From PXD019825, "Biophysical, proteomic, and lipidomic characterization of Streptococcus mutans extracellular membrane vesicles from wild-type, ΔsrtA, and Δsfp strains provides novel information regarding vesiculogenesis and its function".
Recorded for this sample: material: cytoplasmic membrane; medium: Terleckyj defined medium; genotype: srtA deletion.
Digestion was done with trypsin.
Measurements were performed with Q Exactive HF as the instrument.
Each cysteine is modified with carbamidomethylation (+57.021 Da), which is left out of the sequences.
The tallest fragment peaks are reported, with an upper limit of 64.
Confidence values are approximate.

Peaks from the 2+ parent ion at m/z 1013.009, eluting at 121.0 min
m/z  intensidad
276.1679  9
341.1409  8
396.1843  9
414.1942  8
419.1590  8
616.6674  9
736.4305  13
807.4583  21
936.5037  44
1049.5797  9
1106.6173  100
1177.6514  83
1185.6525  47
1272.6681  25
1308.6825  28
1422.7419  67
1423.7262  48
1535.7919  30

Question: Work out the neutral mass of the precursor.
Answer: The value is 2024.003 Da, the product of (m/z − 1.00728) and 2.

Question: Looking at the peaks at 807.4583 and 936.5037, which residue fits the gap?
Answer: The spacing comes out at 129.0454. That corresponds to glutamate (E), residue mass 129.0426.

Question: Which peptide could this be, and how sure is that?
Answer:
1. AADTMLNMAGIEATFVITR 99%

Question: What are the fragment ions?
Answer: 276.1679 y2+, 736.4305 y6+, 807.4583 y7+, 936.5037 y8+, 1049.5797 y9+, 1106.6173 y10+, 1177.6514 y11+, 1308.6825 y12+, 1422.7419 y13+, 1535.7919 y14+, 341.1409 b4-H2O+, 419.1590 int. ADTM

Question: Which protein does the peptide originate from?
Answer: Cyclic-di-AMP phosphodiesterase (IGS65_007480, A0AAX1K1C2), residues 575 to 593.

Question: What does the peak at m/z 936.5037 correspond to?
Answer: m/z: 936.5037 | Ion: y8+ | Description: the last 8 residues (EATFVITR), charge 1+